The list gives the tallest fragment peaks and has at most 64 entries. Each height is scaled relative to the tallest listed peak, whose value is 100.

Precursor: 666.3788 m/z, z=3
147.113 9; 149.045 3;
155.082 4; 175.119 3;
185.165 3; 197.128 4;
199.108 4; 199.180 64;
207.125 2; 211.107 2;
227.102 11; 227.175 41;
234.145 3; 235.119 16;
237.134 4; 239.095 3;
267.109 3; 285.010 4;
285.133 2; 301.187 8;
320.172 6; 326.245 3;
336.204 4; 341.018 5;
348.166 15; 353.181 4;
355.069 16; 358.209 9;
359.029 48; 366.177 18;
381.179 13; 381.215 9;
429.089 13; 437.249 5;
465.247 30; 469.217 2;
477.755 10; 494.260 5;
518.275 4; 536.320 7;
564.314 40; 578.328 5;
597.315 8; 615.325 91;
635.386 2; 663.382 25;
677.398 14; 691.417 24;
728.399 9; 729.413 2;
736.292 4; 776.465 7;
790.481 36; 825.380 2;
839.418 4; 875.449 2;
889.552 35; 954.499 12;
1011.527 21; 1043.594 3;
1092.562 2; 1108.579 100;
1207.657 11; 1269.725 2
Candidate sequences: {"ILVVEHVVPGPEIPHFSK": "almost certain"}
Formula: C95H149N23O24
Intensity explained: 72%
Cleavages seen: 13 of 17
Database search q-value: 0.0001
From protein: O-methyltransferase, family 2 (NVIE_023730, A0A060HMC5)
Species: Nitrososphaera viennensis
Measured neutral mass: 1996.115 Da
Residues whose order the peaks leave open: V4-H6, P11-E12
Fragment matches:
y1	147.113
y2	234.145
y3	381.215
y4	518.275
y5	615.325
y6	728.399
y8	954.499
y8++	477.755
y9	1011.527
y10	1108.579
y11	1207.657
b2	227.175
b3	326.245
b6	691.417
b7	790.481
b8	889.552
b12	1269.725
y5-H2O	597.315
a2	199.180
int PG	155.082
int VP	197.128
int PE-CO	199.108
int PH-CO	207.125
int PE	227.102
int PH	235.119
int HV	237.134
int EH	267.109
int HF	285.133
int HVV	336.204
int VEH-H2O	348.166
int VEH	366.177
int PGPE	381.179
int VVEH	465.247
int PHFS	469.217
int PGPEI	494.260

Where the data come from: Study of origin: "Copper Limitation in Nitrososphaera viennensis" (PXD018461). This one is from Nitrososphaera viennensis EN76. Sample conditions: strain: EN76; material: cells; treatment: copper limitation (TETA chelator); time: 13 days; extract: TRIzol protein extract. Proteins were proteolysed with trypsin. The experiment used Q Exactive Plus as its mass spectrometer. Fragments with a clear isotope pattern were recalculated as singly charged ions.